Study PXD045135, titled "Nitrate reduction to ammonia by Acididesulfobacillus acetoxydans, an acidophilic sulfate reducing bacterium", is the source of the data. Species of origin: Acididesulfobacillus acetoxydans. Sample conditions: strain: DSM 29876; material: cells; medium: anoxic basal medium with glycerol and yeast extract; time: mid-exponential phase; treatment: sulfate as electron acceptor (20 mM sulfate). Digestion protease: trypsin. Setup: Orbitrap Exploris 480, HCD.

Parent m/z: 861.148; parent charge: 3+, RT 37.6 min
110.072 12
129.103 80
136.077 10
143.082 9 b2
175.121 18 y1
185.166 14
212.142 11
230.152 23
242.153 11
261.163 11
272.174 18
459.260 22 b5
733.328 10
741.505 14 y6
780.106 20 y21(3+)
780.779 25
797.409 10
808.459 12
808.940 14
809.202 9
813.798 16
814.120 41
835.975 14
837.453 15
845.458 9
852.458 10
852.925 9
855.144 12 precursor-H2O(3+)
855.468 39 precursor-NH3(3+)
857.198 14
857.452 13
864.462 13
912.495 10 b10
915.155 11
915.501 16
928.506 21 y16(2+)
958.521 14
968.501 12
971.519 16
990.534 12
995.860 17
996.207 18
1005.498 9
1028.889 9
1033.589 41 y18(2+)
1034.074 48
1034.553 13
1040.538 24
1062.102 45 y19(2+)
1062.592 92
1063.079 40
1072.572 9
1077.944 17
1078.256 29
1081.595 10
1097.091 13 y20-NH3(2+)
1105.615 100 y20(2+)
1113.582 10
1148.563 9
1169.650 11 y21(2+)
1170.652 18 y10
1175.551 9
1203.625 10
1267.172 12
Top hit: AATKSGPLGEFRPVNAEDVLQILR
Assignment confidence: 90%
Matched intensity: 30%
Cleavages seen: 10 of 23
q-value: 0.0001
Protein match: Alcohol dehydrogenase, iron-type, conserved site (DEACI_0748, A0A8S0W1X7)
Protein positions: 361-384
Species: Acididesulfobacillus acetoxydans
Neutral mass: 2580.422 Da